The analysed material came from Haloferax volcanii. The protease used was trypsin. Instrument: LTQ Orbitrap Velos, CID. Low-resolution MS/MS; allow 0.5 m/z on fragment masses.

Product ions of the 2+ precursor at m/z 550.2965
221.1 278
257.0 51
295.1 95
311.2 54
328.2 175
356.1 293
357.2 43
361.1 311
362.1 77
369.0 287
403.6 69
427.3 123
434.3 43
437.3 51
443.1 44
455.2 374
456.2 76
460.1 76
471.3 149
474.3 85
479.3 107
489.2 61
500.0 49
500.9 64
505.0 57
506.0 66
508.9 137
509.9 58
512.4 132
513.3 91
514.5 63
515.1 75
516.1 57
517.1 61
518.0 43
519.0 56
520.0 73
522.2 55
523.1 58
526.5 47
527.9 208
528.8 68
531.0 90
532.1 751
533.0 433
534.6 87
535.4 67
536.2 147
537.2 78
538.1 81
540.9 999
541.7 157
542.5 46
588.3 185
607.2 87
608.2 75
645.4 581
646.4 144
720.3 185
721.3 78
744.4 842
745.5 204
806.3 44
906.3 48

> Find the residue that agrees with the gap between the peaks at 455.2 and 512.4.
It works out to 57.2, which fits glycine (G) (residue mass 57.0).

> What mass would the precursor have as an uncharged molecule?
First m/z − 1.00728, then × 2: 1098.578 Da.

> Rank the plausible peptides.
AAGGVVGGADVAR (secure, 99%)

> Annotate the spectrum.
257.0 b4; 295.1 y6^2+; 328.2 a5 or y3-17; 356.1 b5; 357.2 b5 13C; 437.3 b6-18; 443.1 y4-17; 455.2 b6; 456.2 b6 13C; 460.1 y4; 479.3 y11^2+; 512.4 b7; 540.9 prec-18^2+; 588.3 y6; 645.4 y7; 646.4 y7 13C; 744.4 y8; 745.5 y8 13C